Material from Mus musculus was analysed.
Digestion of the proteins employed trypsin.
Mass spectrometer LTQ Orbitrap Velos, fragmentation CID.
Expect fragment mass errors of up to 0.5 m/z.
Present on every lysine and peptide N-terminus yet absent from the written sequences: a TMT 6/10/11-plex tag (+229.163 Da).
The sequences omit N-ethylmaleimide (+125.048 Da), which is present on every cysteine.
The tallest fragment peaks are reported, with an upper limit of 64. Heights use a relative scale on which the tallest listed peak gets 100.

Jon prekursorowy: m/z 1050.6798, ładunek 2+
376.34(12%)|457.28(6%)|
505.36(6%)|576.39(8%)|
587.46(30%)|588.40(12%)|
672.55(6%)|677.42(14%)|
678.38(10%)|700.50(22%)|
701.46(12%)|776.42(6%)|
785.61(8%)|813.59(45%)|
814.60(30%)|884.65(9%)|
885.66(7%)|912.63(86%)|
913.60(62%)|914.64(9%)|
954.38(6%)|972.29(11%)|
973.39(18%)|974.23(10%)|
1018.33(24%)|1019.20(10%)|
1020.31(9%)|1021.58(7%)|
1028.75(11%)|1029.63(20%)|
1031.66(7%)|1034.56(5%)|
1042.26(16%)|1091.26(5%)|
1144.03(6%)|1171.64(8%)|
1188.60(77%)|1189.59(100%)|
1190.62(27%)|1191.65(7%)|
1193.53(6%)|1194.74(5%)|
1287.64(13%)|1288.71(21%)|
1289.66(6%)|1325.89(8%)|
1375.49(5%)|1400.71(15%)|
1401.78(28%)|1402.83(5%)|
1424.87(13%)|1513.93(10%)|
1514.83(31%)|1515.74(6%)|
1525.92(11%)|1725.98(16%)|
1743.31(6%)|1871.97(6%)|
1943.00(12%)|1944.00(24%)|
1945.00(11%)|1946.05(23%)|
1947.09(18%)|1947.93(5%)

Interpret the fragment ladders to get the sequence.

The precursor at m/z 1050.6798 with charge 2+ has a neutral mass of 2099.345 Da.

We read the y series from the C-terminus, starting from water plus a proton (19.018):
y1 376.34: +357.32 = K(+229.16)
y2 505.36: +129.02 = E
y3 576.39: +71.03 = A
y4 677.42: +101.03 = T
y5 776.42: +99.00 = V
y? 1188.60: +412.18 = a gap of unknown composition
y? 1287.64: +99.04 = V
y? 1400.71: +113.07 = L/I
y? 1513.93: +113.22 = L/I
End of the y ladder to MH+: 586.42 = K(+229.16) with the terminal +229.16

b series, N-terminal end first, starting from the mass of a proton (1.007):
b1 587.46: +586.45 = K(+229.16) with the terminal +229.16
b2 700.50: +113.04 = L/I
b3 813.59: +113.09 = L/I
b4 912.63: +99.04 = V

Together the steps give KLLV[412.18]VTAEK, with each open stretch written as its mass. Mass does not tell L from I, so L stands for either.

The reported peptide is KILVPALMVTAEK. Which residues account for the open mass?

PALM accounts for the 412.18 gap (calc. 412.214).
The whole peptide comes to 2099.336 Da, against 2099.345 measured.

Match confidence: almost certain, 99%
Ions assigned:
376.34 y1
505.36 y2
576.39 y3
677.42 y4
776.42 y5
1188.60 y9
1287.64 y10
1400.71 y11
1513.93 y12
587.46 b1
700.50 b2
813.59 b3
912.63 b4
1171.64 y9-NH3
672.55 a2
785.61 a3
884.65 a4
588.40 b1 isotope
701.46 b2 isotope
814.60 b3 isotope
913.60 b4 isotope